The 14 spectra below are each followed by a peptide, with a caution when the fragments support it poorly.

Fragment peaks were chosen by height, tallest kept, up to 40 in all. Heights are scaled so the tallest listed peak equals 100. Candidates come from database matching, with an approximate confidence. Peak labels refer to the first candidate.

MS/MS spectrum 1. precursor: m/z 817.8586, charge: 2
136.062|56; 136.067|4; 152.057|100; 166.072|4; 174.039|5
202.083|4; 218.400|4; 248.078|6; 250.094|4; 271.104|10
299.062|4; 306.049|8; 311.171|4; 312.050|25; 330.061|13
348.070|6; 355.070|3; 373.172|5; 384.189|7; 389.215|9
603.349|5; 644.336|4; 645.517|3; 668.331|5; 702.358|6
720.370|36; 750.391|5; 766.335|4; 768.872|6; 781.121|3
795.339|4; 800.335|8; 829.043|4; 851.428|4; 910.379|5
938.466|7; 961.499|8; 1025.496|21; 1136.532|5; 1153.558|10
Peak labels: b(2) = 202.083, b(3)-98 = 271.104, b(4)-98 = 384.189, y(3) = 389.215, y(5) = 603.349, y(12)-98^2 = 668.331, y(6) = 750.391, parent-98^2 = 768.872, y(7) = 851.428, y(8) = 938.466, y(9)-64 = 961.499, y(9) = 1025.496, y(10)-17 = 1136.532, y(10) = 1153.558
Assignment: SNS[+79.9663]LQSSTM[+15.9949]TLNQK (95%)
Modified residues: phosphorylation on S3 and oxidation on M9
Monoisotopic mass: 1633.7019 Da
Measured neutral mass: 1633.703 Da
Residues the ladder does not order: S1-N2, S3-L4, T10-L11, N12-K14

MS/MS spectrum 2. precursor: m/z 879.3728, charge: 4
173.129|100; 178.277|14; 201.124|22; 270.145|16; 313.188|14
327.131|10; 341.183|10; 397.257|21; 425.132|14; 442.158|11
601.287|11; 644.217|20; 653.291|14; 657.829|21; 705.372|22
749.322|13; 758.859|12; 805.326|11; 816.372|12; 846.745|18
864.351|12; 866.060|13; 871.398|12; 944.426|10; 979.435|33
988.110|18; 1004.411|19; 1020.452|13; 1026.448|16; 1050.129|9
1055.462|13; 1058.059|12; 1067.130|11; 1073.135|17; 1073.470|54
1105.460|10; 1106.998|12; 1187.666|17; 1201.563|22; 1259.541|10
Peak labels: nothing assigned
Assignment: no confident match
Measured neutral mass: 3513.462 Da

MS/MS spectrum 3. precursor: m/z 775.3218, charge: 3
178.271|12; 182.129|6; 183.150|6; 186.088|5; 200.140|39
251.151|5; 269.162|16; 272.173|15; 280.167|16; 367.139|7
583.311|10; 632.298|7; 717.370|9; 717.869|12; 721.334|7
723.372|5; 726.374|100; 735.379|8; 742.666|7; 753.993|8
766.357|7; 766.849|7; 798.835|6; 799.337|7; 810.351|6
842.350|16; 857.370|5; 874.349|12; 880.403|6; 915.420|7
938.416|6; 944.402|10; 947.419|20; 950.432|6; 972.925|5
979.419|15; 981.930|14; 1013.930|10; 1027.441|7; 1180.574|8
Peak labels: nothing assigned
Assignment: unidentified
Measured neutral mass: 2322.944 Da

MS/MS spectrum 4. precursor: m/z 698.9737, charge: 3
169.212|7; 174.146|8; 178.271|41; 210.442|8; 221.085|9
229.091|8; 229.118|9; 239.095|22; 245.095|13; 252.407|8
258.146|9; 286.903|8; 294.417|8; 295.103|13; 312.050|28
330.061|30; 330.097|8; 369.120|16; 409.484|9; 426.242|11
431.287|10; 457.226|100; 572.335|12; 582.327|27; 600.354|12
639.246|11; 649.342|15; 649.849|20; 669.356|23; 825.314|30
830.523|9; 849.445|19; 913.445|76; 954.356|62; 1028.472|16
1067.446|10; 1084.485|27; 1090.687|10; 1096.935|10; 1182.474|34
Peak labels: nothing assigned
Assignment: no peptide assigned
Measured neutral mass: 2093.899 Da

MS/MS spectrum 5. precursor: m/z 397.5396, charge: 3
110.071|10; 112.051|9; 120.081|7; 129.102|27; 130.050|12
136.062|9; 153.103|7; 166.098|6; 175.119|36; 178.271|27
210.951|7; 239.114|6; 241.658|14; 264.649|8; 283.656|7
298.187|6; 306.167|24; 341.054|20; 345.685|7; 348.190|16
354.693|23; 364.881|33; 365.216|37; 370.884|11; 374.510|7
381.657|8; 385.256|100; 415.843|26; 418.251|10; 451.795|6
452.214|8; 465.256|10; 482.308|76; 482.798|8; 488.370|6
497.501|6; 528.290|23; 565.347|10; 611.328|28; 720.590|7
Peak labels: b(1) = 130.050, y(1) = 175.119, y(4)^2 = 241.658, b(4)^2 = 264.649, b(5)-98^2 = 306.167, b(6)-98^2 = 354.693, parent-98^3 = 364.881, parent-98^3+i = 365.216, y(3) = 385.256, y(7)-98^2 = 418.251, y(4) = 482.308, b(4) = 528.290, y(5)-98 = 565.347, b(5)-98 = 611.328
Assignment: [+42.0106]-SKRNT[+79.9663]PPLR (99%)
Modified residues: acetylation on the N-terminus and phosphorylation on T5
Monoisotopic mass: 1189.5969 Da
Measured neutral mass: 1189.597 Da
Residues the ladder does not order: K2-N4, P7-L8

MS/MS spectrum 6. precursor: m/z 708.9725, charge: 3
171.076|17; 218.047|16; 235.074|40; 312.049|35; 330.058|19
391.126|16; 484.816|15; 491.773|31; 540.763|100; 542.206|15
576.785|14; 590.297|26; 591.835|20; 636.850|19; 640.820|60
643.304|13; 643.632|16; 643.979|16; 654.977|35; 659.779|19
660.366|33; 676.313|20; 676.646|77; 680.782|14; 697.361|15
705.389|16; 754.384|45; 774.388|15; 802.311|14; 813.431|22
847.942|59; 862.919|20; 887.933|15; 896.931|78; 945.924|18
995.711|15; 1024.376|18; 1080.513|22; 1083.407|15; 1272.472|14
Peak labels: b(2)-64 = 171.076, b(2) = 235.074, b(4)-98 = 391.126, y(9)-98^2 = 491.773, y(9)^2 = 540.763, y(10)^2 = 590.297, y(11)-98^2 = 591.835, y(11)^2 = 640.820, y(6) = 660.366, parent-98^3 = 676.313, y(12)^2 = 697.361, y(13)-98^2 = 705.389, y(13)^2 = 754.384, y(15)-98^2 = 813.431, y(16)-98^2 = 896.931, y(16)^2 = 945.924, y(9) = 1080.513
Assignment: SM[+15.9949]S[+79.9663]SENITVPRS[+79.9663]PTSLSR (85%) / SM[+15.9949]SS[+79.9663]ENITVPRS[+79.9663]PTSLSR (10%)
Same sequence; the site is what is uncertain.
Modified residues: oxidation on M2, phosphorylation on S3 and phosphorylation on S12
Monoisotopic mass: 2123.8960 Da
Measured neutral mass: 2123.896 Da
Residues the ladder does not order: S1-M2, S3-E5, P10-S12, P13-R18

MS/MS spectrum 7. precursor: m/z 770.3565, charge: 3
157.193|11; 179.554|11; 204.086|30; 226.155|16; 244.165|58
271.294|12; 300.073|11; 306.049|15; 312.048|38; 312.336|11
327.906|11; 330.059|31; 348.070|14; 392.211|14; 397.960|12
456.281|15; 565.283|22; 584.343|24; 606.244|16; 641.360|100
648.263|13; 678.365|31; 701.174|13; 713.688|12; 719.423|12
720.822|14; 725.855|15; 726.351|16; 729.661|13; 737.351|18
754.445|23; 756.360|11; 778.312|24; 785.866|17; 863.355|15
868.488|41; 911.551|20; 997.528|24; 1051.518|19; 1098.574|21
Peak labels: y(2)-18 = 226.155, y(2) = 244.165, b(7)^2 = 392.211, b(5)-18 = 565.283, y(6) = 584.343, b(10)^2 = 606.244, y(7) = 641.360, b(11)-17^2 = 648.263, b(6)-18 = 678.365, y(8) = 754.445, b(13)^2 = 778.312, b(14)-98^2 = 785.866, b(15)^2 = 863.355, y(9) = 868.488, y(10) = 997.528, y(11) = 1098.574
Assignment: TRHTSISS[+79.9663]NM[+15.9949]TENIGPGSVPK (35%) / TRHTS[+79.9663]ISSNM[+15.9949]TENIGPGSVPK (25%) / TRHT[+79.9663]SISSNM[+15.9949]TENIGPGSVPK (10%) / T[+79.9663]RHTSISSNM[+15.9949]TENIGPGSVPK (10%) / anything else (20%)
Same sequence; the site is what is uncertain.
Measured neutral mass: 2308.048 Da

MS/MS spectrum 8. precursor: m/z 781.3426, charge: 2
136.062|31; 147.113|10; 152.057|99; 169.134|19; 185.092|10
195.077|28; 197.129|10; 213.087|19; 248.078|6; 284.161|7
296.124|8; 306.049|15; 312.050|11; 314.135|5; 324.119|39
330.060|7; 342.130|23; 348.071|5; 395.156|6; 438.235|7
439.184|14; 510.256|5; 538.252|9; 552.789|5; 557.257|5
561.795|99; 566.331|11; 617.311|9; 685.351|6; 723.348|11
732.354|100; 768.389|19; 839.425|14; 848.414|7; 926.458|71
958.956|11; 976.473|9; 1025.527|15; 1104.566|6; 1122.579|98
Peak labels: y(1) = 147.113, PV-28 internal = 169.134, PV internal = 197.129, b(2)-98 = 213.087, PVS internal = 284.161, b(3)-98 = 342.130, y(3) = 438.235, b(4)-98 = 439.184, b(5)-98 = 538.252, y(10)-18^2 = 552.789, PVSASD internal = 557.257, y(10)^2 = 561.795, y(4) = 566.331, y(11)-18^2 = 617.311, parent-98^2 = 732.354, y(6) = 768.389, y(7) = 839.425, y(8) = 926.458, y(9) = 1025.527, y(10)-18 = 1104.566, y(10) = 1122.579
Assignment: [+42.0106]-S[+79.9663]TEPVSASDKYQK (80%) / [+42.0106]-ST[+79.9663]EPVSASDKYQK (20%)
Same sequence; the site is what is uncertain.
Measured neutral mass: 1560.671 Da

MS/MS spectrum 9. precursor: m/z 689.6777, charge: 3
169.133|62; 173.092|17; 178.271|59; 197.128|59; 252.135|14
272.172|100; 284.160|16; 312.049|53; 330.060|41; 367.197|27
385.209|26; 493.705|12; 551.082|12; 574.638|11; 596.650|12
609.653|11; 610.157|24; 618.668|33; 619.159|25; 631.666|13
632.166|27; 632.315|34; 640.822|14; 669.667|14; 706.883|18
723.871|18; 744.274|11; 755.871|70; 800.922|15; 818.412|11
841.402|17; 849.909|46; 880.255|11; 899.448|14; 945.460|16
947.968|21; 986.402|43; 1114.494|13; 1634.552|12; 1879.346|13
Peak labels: nothing assigned
Assignment: unassigned
Measured neutral mass: 2066.011 Da

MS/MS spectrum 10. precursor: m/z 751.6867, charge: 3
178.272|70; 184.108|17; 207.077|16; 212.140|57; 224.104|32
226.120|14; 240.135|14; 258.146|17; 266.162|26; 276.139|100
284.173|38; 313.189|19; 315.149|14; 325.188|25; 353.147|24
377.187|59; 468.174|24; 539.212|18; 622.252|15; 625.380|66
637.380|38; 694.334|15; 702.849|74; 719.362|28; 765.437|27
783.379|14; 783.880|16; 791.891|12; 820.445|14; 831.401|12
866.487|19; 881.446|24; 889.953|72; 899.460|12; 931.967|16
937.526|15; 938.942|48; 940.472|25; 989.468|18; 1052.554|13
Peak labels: nothing assigned
Assignment: unidentified
Measured neutral mass: 2252.038 Da

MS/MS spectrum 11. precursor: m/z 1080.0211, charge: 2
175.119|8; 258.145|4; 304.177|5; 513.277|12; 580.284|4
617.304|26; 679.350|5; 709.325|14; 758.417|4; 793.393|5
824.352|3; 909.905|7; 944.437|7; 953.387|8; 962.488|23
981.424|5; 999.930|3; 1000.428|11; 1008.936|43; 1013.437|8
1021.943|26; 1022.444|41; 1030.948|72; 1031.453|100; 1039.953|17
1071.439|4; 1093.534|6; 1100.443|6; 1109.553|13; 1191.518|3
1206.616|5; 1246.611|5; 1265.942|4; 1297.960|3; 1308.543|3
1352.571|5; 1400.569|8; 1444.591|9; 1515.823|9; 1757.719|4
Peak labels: nothing assigned
Assignment: unassigned
Measured neutral mass: 2158.028 Da

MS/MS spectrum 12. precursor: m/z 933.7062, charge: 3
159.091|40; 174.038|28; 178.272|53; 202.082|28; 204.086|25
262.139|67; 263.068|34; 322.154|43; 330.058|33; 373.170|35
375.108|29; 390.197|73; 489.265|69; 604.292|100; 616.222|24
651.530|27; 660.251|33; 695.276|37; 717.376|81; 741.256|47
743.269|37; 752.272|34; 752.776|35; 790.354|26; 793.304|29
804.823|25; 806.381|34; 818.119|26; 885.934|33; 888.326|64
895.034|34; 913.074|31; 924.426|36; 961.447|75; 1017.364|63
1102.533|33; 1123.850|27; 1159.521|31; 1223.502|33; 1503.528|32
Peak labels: nothing assigned
Assignment: unknown
Measured neutral mass: 2798.097 Da

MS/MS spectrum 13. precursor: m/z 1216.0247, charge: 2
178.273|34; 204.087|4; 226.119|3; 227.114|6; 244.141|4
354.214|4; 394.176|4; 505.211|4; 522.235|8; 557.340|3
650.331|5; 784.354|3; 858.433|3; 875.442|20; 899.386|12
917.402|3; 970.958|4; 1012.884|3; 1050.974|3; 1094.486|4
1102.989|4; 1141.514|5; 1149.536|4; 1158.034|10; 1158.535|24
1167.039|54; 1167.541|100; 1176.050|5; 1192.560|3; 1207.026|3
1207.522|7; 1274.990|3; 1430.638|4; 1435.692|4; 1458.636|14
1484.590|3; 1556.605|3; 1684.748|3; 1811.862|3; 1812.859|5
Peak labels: nothing assigned
Assignment: no confident match
Measured neutral mass: 2430.035 Da

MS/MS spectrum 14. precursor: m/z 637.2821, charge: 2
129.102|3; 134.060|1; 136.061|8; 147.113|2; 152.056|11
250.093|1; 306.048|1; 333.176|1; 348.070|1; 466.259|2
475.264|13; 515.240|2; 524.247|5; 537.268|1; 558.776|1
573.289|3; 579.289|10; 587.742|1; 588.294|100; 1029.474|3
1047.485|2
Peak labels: nothing assigned
Assignment: no reliable match
Measured neutral mass: 1272.550 Da

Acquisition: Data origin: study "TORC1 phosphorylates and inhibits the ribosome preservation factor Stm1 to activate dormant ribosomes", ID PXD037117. The study's record names Saccharomyces cerevisiae and Homo sapiens. Instrument for these spectra: Orbitrap Fusion Lumos.